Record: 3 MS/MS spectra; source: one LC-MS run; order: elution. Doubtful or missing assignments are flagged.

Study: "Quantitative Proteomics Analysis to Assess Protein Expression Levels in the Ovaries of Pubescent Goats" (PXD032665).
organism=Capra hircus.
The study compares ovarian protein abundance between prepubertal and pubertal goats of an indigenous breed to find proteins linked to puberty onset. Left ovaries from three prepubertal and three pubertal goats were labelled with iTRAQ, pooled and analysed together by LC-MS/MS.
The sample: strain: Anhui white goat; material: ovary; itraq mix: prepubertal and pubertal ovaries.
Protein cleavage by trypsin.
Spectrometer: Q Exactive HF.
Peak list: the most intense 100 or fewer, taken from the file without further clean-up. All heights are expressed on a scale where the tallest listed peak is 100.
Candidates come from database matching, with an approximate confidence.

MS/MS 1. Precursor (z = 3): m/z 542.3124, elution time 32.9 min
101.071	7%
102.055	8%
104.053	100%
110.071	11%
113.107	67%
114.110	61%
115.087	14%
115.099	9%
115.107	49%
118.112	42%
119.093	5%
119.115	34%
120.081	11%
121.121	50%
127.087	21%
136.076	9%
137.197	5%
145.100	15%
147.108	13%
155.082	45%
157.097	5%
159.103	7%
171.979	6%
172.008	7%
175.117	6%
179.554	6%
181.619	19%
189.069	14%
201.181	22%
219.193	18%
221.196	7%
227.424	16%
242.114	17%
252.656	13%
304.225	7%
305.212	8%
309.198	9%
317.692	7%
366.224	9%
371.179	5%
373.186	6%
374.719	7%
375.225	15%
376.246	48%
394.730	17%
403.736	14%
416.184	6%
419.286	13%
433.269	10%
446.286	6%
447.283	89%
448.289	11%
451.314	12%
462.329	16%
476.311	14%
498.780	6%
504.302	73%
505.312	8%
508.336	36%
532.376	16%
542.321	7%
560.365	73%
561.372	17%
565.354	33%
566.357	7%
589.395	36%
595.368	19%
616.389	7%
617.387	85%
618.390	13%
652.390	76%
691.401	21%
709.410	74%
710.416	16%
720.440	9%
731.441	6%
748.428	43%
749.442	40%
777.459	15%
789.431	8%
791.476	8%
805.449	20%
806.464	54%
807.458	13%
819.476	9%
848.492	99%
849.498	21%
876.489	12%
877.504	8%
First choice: (itraq8)-AAIM(cam)GAPGSGK(itraq8)
How sure: tentative, 55%
Lower-ranked matches: something else, tentative, 45%
Explained peaks:
- 104.053: immonium M
- 113.107: reporter
- 114.110: reporter
- 115.107: reporter
- 118.112: reporter
- 119.115: reporter
- 121.121: reporter
- 242.114: PGS internal
- 305.212: whole tag
- 317.692: y4-H2O 2+
- 373.186: AIM(cam) internal
- 375.225: y5 2+
- 376.246: b1
- 419.286: a2
- 447.283: b2
- 448.289: b2 isotope
- 451.314: y1
- 508.336: y2
- 532.376: a3
- 560.365: b3
- 561.372: b3 isotope
- 595.368: y3
- 652.390: y4
- 748.428: b4
- 749.442: y5
- 777.459: a5
- 805.449: b5
- 848.492: a6
- 849.498: a6 isotope
- 876.489: b6
- 877.504: y7

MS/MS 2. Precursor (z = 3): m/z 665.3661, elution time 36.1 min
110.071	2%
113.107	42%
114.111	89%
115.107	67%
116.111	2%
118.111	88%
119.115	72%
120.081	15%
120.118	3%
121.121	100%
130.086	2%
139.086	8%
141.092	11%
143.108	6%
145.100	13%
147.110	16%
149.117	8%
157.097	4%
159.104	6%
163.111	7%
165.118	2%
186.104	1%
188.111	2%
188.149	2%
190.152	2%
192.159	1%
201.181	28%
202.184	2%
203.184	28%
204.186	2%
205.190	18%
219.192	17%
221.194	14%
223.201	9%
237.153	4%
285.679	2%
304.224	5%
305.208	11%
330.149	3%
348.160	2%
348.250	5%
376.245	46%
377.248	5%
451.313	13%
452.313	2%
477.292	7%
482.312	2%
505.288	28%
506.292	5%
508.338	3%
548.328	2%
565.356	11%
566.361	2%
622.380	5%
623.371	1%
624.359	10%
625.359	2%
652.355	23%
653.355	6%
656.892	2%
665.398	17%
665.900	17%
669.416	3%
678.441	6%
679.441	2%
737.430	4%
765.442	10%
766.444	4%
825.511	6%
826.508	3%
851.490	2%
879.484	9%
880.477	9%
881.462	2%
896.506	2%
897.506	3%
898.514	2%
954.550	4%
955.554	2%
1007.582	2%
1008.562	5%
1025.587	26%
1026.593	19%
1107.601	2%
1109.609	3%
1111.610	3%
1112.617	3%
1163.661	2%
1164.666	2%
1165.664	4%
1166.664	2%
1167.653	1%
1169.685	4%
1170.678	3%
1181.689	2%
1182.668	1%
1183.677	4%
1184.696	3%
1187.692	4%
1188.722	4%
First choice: (itraq8)-APPVVGGFNNN(deam)GGGK(itraq8)
How sure: tentative, 40%
Lower-ranked matches: (itraq8)-APPVVGGFN(deam)NNGGGK(itraq8), speculative, 25%; (itraq8)-APPVVGGFNN(deam)NGGGK(itraq8), speculative, 20%
Explained peaks (top candidate):
- 113.107: reporter
- 114.111: reporter
- 115.107: reporter
- 116.111: reporter
- 118.111: reporter
- 119.115: reporter
- 120.118: reporter
- 121.121: reporter
- 305.208: whole tag
- 348.250: a1
- 376.245: b1
- 377.248: b1 isotope
- 451.313: y1
- 452.313: y1 isotope
- 508.338: y2
- 548.328: y3-NH3
- 565.356: y3
- 566.361: y3 isotope
- 622.380: y4
- 669.416: b4
- 825.511: b6
- 826.508: b6 isotope

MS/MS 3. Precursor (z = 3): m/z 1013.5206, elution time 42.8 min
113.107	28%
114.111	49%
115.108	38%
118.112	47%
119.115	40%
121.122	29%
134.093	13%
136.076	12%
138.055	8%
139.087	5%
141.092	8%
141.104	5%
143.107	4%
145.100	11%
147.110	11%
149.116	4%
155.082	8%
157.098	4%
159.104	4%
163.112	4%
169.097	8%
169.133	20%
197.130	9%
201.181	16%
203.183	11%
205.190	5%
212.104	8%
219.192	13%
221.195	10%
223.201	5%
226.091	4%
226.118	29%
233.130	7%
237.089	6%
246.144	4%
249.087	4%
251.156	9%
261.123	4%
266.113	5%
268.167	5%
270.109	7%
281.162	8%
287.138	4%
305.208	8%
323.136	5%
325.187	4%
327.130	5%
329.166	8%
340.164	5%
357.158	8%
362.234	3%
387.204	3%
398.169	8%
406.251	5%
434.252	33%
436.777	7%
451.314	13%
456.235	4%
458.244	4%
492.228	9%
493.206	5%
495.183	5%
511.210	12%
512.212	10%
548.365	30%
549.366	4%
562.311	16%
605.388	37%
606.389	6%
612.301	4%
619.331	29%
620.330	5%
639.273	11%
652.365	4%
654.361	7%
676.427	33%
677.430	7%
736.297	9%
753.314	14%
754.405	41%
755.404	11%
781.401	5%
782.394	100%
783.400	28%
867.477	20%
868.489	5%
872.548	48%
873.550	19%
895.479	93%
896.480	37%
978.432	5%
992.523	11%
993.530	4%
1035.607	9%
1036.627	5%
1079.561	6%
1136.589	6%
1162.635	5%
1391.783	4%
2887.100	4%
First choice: (itraq8)-EQGYIPSGPGNQN(deam)PAGMYPVAGPK(itraq8)
How sure: speculative, 30%
Lower-ranked matches: (itraq8)-EQGYIPSGPGN(deam)QNPAGMYPVAGPK(itraq8), speculative, 25%; (itraq8)-EQGYIPSGPGNQNPAGMYPVAGPK(itraq8) at M+1, speculative, 25%; (itraq8)-EQGYIPSGPGNQ(deam)NPAGMYPVAGPK(itraq8), speculative, 5%
Deamidation and a 13C precursor both add about 1 Da.
Explained peaks (top candidate):
- 113.107: reporter
- 114.111: reporter
- 115.108: reporter
- 118.112: reporter
- 119.115: reporter
- 121.122: reporter
- 136.076: immonium Y
- 155.082: GP internal
- 169.097: PA internal
- 212.104: GPG internal
- 226.118: PAG internal
- 261.123: YP internal
- 305.208: whole tag
- 325.187: PVAG internal
- 357.158: PAGM internal
- 434.252: b1
- 436.777: y6 2+
- 451.314: y1
- 548.365: y2
- 549.366: y2 isotope
- 562.311: b2
- 605.388: y3
- 606.389: y3 isotope
- 619.331: b3
- 620.330: b3 isotope
- 676.427: y4
- 677.430: y4 isotope
- 782.394: b4
- 783.400: b4 isotope
- 867.477: a5
- 868.489: a5 isotope
- 872.548: y6
- 873.550: y6 isotope
- 895.479: b5
- 896.480: b5 isotope
- 992.523: b6
- 993.530: b6 isotope
- 1035.607: y7
- 1079.561: b7
- 1136.589: b8